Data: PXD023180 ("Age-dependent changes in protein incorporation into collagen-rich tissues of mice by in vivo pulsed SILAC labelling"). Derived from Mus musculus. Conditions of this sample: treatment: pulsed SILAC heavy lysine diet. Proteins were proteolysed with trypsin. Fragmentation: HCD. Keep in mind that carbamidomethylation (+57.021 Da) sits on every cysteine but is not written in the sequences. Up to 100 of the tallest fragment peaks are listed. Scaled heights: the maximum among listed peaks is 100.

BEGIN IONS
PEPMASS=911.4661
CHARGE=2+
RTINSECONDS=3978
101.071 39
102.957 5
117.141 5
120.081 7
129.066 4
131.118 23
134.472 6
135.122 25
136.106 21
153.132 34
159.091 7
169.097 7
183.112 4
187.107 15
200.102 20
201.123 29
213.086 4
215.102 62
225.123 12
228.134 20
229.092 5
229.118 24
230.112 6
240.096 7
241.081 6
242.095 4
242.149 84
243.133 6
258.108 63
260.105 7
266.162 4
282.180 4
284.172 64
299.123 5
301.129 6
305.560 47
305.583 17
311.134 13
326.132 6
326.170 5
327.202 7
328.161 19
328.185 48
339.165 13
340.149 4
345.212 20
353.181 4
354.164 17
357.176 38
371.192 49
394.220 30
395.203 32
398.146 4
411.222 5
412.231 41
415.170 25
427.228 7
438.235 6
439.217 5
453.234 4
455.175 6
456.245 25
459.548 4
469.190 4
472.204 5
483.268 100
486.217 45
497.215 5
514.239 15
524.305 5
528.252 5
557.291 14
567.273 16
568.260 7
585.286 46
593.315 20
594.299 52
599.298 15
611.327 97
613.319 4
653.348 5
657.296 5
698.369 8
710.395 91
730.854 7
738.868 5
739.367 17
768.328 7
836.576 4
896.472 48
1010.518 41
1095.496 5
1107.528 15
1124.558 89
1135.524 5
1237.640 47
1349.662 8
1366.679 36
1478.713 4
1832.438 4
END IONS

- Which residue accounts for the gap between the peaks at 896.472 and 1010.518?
  The gap comes to 114.046. The residue that fits is asparagine (N), residue mass 114.043.

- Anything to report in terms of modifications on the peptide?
  Yes, report a heavy SILAC label on K15.

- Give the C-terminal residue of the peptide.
  K (lysine).

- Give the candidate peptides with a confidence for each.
  VDLQEINNWVQAQMK[Label:13C(6)] (firm, 99%)

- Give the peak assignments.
  - 101.071: imm. Q
- 135.122: y_1-H2O
- 136.106: y_1-NH3
- 153.132: y_1
- 159.091: imm. W
- 187.107: a_2
- 200.102: internal-QA
- 201.123: internal-DL-CO
- 215.102: b_2
- 225.123: internal-EI-H2O
- 228.134: internal-IN
- 229.092: internal-NN
- 229.118: internal-DL
- 230.112: internal-QE-CO
- 240.096: internal-QE-H2O
- 242.149: internal-LQ
- 243.133: internal-EI
- 258.108: internal-QE
- 260.105: internal-QM
- 266.162: y_2-H2O
- 284.172: y_2
- 301.129: internal-NW
- 328.161: internal-QAQ
- 328.185: b_3
- 353.181: internal-LQE-H2O
- 357.176: internal-DLQ
- 371.192: internal-LQE
- 394.220: y_3-H2O
- 395.203: y_3-NH3
- 412.231: y_3
- 415.170: internal-NNW
- 427.228: internal-VQAQ
- 438.235: b_4-H2O
- 439.217: b_4-NH3
- 456.245: b_4
- 483.268: y_4
- 486.217: internal-DLQE
- 514.239: internal-NNWV
- 528.252: internal-INNW
- 557.291: a_5
- 567.273: b_5-H2O
- 568.260: b_5-NH3
- 585.286: b_5
- 594.299: y_5-NH3
- 611.327: y_5
- 698.369: b_6
- 710.395: y_6
- 738.868: y_12-H2O++
- 739.367: y_12-NH3++
- 896.472: y_7
- 1010.518: y_8
- 1107.528: y_9-NH3
- 1124.558: y_9
- 1237.640: y_10
- 1349.662: y_11-NH3
- 1366.679: y_11

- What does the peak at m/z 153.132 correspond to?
  m/z 153.132 is labelled y_1, which refers to the last residue (K), charge 1+.